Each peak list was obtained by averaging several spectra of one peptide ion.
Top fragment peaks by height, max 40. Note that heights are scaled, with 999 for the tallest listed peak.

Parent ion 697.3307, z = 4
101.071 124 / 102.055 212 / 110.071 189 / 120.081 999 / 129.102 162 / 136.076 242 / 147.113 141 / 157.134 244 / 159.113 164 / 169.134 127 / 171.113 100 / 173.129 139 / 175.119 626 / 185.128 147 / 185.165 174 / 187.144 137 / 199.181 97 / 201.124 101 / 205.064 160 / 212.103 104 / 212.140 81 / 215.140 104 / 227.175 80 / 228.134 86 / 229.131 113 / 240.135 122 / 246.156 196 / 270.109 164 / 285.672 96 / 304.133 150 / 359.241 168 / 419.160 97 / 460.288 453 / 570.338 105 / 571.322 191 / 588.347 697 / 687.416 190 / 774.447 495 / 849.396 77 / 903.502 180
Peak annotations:
| m/z | ion |
|---|---|
| 175.119 | y1 |
| 246.156 | y2 |
| 359.241 | y3 |
| 460.288 | y4 |
| 588.347 | y5 |
| 687.416 | y6 |
| 774.447 | y7 |
| 205.064 | b2 |
| 304.133 | b3 |
| 419.160 | b4 |
| 229.131 | y2-NH3 |
| 570.338 | y5-H2O |
| 571.322 | y5-NH3 |
| 285.672 | y5-H2O++ |
| 240.135 | b3-CH4SO |
| 157.134 | int(IA-CO) |
| 185.128 | int(IA) |
| 187.144 | int(TI-CO) |
| 215.140 | int(TI) |
| 228.134 | int(VQ) |
| 270.109 | int(PGD) |
| 101.071 | immonium Q |
| 102.055 | immonium E |
| 120.081 | immonium F |
Rank 1: M[Oxidation]GVDVM[Oxidation]EVGFPVSSPGDFESVQTIAR
Certainty: very likely, 90%
Molecular formula: C120H188N30O42S2 | Monoisotopic mass: 2785.2939 Da | Matched intensity: 74% | Bonds covered: 10 of 25 | Organism: Escherichia coli | Stretches of unproven order: M1-G2, V5-E19

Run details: The sample originates from Escherichia coli. Note that fragmentation was by HCD.